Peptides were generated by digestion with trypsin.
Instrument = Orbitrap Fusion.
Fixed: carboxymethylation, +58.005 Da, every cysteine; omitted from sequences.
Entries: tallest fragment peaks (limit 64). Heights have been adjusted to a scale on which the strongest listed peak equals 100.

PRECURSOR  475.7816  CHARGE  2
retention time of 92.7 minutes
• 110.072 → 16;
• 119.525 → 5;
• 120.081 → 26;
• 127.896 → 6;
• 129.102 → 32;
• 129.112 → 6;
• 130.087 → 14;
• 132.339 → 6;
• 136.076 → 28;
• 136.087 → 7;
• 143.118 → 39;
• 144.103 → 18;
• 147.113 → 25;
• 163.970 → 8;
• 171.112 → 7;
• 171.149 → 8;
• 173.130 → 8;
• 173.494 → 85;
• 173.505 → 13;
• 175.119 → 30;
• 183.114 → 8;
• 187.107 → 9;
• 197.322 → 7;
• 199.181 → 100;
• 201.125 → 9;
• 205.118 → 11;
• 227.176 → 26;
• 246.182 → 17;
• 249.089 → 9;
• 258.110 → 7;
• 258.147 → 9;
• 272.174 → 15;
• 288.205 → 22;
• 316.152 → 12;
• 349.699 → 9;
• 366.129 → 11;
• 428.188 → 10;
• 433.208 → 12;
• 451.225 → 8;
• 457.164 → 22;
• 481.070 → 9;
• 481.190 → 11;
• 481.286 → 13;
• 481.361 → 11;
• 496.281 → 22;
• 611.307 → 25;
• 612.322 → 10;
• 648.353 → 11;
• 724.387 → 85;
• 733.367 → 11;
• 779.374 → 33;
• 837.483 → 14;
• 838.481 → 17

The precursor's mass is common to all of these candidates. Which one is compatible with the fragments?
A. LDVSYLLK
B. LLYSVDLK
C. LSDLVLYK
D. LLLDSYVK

(D)

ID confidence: 0.99
Fragment ions:
- 199.181: a2
- 724.387: y6
- 129.102: y1-H2O
- 136.076: immonium Y
- 227.176: b2
- 147.113: y1
- 611.307: y5
- 496.281: y4
- 246.182: y2
- 837.483: y7
- 130.087: y1-NH3
- 316.152: int LDS
- 366.129: int DSY